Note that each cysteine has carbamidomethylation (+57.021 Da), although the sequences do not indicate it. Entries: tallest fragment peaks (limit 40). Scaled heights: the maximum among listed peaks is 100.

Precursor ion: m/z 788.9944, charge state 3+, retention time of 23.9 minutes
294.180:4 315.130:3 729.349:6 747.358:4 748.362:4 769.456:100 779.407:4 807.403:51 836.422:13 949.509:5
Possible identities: {"QGENGQM(ox)M(ox)SCTCLGNGKGEFK": 0.90}
Calculated monoisotopic mass: 2363.9603 Da | Mass error: +0.5 ppm | Bonds covered: 5 of 20 | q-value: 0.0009 | Protein: Fibronectin (FN1, P02751) | Residues: 2358-2378 | Protein's organism: Homo sapiens | Measured neutral mass: 2363.961 Da | Order not shown by the fragments: Q1-E3, N4-C12, N15-E19, F20-K21
Fragment ions: 294.180 = y2 | 779.407 = y7 | 836.422 = y8 | 949.509 = y9 | 315.130 = b3

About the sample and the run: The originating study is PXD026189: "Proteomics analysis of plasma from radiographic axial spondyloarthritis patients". Species sampled: Homo sapiens. Sample conditions: material: depleted plasma; time: baseline; treatment: none (pre-treatment); clinical group: axial spondyloarthritis, responder. Digestion enzyme: trypsin. Which instrument? Q Exactive HF.